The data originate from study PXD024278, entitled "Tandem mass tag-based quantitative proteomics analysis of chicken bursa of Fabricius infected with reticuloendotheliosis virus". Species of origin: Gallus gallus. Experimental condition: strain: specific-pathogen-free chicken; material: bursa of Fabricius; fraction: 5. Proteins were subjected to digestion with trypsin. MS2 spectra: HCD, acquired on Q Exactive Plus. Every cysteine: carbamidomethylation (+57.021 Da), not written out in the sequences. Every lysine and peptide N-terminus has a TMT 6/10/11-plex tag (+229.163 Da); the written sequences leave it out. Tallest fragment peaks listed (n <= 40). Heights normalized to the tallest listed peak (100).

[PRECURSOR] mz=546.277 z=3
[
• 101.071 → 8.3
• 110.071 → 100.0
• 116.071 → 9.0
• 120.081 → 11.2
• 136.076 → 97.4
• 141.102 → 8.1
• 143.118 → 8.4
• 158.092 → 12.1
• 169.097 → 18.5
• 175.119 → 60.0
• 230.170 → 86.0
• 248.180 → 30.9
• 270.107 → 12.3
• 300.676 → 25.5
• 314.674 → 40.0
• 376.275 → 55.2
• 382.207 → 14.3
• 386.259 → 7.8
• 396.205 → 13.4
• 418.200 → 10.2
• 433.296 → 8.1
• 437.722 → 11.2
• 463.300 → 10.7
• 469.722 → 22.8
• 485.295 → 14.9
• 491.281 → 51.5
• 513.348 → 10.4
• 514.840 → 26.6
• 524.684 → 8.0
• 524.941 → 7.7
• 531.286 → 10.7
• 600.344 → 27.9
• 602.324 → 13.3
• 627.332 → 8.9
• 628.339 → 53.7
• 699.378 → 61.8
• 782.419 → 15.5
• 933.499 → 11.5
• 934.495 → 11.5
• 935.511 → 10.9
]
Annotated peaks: 110.071 [Imm-H] | 136.076 [Imm-Y] | 230.170 [cleaved tag] | 699.378 [y7] | 175.119 [y1] | 628.339 [b3] | 491.281 [b2] | 314.674 [b3^2] | 600.344 [a3] | 469.722 [b5^2] | 169.097 [internal-PA] | 782.419 [y8-64] | 396.205 [b4^2] | 602.324 [y6] | 158.092 [y1-17] | 120.081 [Imm-F] | 531.286 [y5] | 418.200 [y4] | 141.102 [internal-PA-28] | 524.941 [precursor-64^3]
Proposed sequence: FNHYM(ox)PAIAGDR (prob. 0.99)
Modified residues: oxidation on M5
Chemical formula: C70[13C]4H110N19[15N]O20S
Explained intensity: 70%
Bond coverage: 8 of 11
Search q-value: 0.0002
Protein's organism: Gallus gallus
Precursor neutral mass: 1635.809 Da
Order not shown by the fragments: F1-N2, A9-D11